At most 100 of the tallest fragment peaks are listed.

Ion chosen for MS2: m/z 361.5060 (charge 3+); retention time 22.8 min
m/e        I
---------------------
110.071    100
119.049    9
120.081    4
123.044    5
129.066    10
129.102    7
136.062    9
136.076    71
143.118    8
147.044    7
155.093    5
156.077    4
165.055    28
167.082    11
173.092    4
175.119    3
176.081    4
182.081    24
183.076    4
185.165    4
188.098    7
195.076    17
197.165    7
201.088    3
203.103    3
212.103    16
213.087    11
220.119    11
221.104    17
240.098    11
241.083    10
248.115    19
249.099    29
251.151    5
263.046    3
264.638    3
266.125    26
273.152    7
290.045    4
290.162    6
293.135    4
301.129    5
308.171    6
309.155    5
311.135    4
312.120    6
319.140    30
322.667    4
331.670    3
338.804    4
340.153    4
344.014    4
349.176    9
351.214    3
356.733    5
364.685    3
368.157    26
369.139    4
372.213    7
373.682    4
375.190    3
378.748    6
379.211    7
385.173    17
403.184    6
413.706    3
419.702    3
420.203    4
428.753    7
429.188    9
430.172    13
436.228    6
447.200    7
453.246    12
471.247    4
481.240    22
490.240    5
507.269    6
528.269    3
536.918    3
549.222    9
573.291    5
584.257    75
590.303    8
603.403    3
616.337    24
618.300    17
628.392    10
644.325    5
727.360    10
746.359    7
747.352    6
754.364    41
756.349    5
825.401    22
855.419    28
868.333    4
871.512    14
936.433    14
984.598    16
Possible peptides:
  QEAGLHQHY (0.99)
Mods: none
Annotated peaks: 110.071: imm. H, 129.066: int AG, 136.076: imm. Y, 173.092: int EA-CO, 182.081: y1, 183.076: int EA-H2O, 201.088: int EA, 240.098: b2-H2O, 241.083: b2-NH3, 251.151: int LH, 266.125: int HQ, 301.129: y2-H2O, 308.171: int GLH, 311.135: b3-H2O, 312.120: b3-NH3, 319.140: y2, 349.176: y5++, 368.157: b4-H2O, 369.139: b4-NH3, 373.682: b7-H2O++, 379.211: int LHQ, 403.184: int HQH, 429.188: y3-H2O, 430.172: y3-NH3, 436.228: int GLHQ, 447.200: y3, 481.240: b5-H2O, 584.257: y4, 618.300: b6-H2O, 746.359: b7-H2O, 754.364: y6, 825.401: y7, 936.433: y8-H2O

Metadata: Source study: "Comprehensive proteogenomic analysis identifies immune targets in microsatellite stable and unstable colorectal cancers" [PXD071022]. The sample originates from Homo sapiens. Experimental condition: material: primary tumor tissue (sigmoid colon); clinical group: colon adenocarcinoma; extract: HLA class I peptides (W6/32 immunoprecipitation). Protease: none. MS used: Orbitrap Ascend.